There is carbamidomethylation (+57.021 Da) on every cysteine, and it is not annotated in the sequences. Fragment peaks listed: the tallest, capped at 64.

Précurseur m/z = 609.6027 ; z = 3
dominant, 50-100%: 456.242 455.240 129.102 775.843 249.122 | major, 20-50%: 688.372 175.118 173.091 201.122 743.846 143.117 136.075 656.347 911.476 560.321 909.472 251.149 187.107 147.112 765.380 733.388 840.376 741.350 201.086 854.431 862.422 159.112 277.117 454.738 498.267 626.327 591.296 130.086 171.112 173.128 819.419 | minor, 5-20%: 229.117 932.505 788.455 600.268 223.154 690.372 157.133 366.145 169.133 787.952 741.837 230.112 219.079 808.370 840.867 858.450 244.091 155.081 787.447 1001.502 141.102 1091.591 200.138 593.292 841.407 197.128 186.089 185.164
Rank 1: FEGCYHGHADM[Oxidation]FLVK 60%; something else 40%
Measured neutral mass: 1825.786 Da
Labelled peaks:
129.10 → y1-H2O
130.09 → y1-NH3
136.08 → immonium Y
147.11 → y1
249.12 → a2
277.12 → b2
743.85 → y13-CH4SO 2+
775.84 → y13 2+

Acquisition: Conditions of this sample: organism: Synechococcus; treatment: cyanophage infection. Proteolysis: trypsin. Fragmentation was carried out by HCD, with Q Exactive as the instrument.